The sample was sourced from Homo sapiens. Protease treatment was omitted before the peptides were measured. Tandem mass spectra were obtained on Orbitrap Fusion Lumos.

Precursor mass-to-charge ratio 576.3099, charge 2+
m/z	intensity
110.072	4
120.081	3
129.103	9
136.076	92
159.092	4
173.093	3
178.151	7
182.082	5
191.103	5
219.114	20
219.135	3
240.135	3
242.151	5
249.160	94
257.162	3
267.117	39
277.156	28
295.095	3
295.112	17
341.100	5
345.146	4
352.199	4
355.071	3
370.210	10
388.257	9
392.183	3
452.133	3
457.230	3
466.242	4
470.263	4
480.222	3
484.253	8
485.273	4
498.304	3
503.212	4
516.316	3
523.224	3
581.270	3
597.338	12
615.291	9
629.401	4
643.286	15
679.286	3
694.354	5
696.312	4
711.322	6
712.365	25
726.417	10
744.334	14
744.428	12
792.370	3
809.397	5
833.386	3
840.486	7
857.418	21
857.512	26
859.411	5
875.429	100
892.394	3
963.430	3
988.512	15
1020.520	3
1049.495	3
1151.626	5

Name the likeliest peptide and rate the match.
YMLDLQKQL
Probability: 99%
Next best: none found

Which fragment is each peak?
* 388.257 = y3 +KQL
* 516.316 = y4 +Q
* 629.401 = y5 +L
* 744.428 = y6 +D
* 857.512 = y7 +L
* 295.112 = b2 +YM
* 523.224 = b4 +LD
* 1020.520 = b8
* 242.151 = y2-H2O
* 498.304 = y4-H2O
* 726.417 = y6-H2O
* 840.486 = y7-NH3
* 875.429 = b7-NH3
* 267.117 = a2
* 257.162 = QK internal
* 470.263 = LDLQ internal
* 485.273 = DLQK internal
* 136.076 = immonium Y
Another precursor seems to contribute: YLYDLNHTL (2+, m/z 576.29): b2 277.156, y3 370.210, y4 484.253, y5 597.338, y6 712.365, y8 988.512